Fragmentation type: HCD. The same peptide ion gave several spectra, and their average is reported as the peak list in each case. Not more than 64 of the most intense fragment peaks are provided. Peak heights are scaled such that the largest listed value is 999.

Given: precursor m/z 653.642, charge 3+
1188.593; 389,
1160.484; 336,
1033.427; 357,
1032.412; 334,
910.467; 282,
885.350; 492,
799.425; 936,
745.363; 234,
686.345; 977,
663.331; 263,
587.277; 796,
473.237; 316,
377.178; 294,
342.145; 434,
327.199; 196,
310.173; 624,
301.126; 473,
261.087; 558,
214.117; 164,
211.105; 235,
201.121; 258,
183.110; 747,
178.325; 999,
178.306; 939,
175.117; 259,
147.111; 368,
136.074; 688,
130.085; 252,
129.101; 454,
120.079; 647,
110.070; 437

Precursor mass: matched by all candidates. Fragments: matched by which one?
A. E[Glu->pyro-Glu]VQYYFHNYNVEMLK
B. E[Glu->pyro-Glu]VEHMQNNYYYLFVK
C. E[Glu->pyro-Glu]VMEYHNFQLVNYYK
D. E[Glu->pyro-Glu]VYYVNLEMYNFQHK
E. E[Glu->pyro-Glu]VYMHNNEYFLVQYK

Option C.

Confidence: secure, 99%
Matched peaks: 110.070 = imm. H, 120.079 = imm. F, 129.101 = y(1)-H2O, 130.085 = y(1)-NH3, 136.074 = imm. Y, 147.111 = y(1), 183.110 = a(2), 211.105 = b(2), 214.117 = VN internal, 261.087 = ME internal, 301.126 = YH internal, 310.173 = y(2), 327.199 = LVN internal, 342.145 = b(3), 377.178 = VNY internal, 473.237 = y(3), 587.277 = y(4), 663.331 = y(10)++, 686.345 = y(5), 799.425 = y(6), 885.350 = b(7), 910.467 = y(7)-NH3, 1032.412 = b(8), 1033.427 = b(8) isotope, 1160.484 = b(9), 1188.593 = y(9)